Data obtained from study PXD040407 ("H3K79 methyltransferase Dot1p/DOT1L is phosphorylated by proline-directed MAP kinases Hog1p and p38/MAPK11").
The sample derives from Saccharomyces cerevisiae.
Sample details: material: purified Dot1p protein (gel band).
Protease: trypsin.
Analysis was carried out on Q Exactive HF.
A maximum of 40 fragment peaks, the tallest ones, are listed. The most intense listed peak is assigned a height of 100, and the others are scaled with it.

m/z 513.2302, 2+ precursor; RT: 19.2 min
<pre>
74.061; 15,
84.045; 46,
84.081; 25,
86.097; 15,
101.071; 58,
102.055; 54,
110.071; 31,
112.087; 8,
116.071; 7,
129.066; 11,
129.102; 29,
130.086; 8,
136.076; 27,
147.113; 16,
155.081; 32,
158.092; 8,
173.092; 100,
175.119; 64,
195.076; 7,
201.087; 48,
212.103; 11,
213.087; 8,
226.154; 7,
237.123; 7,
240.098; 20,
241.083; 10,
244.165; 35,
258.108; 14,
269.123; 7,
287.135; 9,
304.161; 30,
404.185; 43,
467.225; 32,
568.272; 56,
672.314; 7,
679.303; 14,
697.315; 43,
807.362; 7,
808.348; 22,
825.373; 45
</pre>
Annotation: imm(T) 74.061, imm(E-H2O) 84.045, imm(Q) 101.071, imm(E) 102.055, imm(R-NH3) 112.087, imm(Y) 136.076, y1-NH3 158.092, a2 173.092, y1 175.119, b2 201.087, int EQ-H2O 240.098, int EQ 258.108, y2-NH3 287.135, y2 304.161, y6-H2O^2 404.185, y3 467.225, y4 568.272, y5-H2O 679.303, y5 697.315, y6-H2O 807.362, y6-NH3 808.348, y6 825.373
First choice: AEQETYER
Conf.: 0.99
Could also be: nothing close
Modified residues: none; Molecular formula: C42H64N12O18; Monoisotopic mass: 1024.4462 Da; Error: -0.3 ppm; Matched intensity: 74%; Backbone bonds with an ion: 6 of 7; Neutral mass: 1024.446 Da; Stretches of unproven order: A1-E2